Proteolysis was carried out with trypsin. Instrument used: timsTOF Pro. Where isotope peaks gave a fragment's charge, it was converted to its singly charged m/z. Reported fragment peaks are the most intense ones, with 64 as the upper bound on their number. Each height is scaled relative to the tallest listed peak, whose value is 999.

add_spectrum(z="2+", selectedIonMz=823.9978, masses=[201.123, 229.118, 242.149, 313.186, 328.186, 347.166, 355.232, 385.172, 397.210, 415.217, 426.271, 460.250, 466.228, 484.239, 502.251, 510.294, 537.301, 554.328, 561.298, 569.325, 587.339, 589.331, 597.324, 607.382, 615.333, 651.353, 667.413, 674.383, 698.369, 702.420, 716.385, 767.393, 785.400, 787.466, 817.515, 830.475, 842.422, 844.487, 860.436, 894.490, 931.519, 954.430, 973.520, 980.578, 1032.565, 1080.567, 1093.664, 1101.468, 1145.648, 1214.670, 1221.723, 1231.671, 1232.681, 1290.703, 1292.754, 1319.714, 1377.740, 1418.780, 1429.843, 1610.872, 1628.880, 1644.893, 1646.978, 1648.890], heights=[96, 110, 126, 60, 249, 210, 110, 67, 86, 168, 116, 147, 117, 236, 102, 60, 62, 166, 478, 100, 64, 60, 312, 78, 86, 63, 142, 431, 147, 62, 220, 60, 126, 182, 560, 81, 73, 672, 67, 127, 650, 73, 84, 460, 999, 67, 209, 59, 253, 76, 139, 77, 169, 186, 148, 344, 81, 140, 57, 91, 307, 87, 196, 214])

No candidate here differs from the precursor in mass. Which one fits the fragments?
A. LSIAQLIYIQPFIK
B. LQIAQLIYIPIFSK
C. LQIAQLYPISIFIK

Option C, LQIAQLYPISIFIK. Count of matched b and y ions: 1 for A, 9 for B and 12 for C.

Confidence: 0.99
Fragment matches: 242.149 [b2] | 313.186 [int. QIA] | 355.232 [b3] | 426.271 [b4] | 537.301 [b5-NH3] | 554.328 [b5] | 607.382 [y5] | 667.413 [b6] | 817.515 [y7] | 830.475 [b7] | 980.578 [y8] | 1093.664 [y9] | 1221.723 [y10] | 1292.754 [y11] | 1646.978 [p]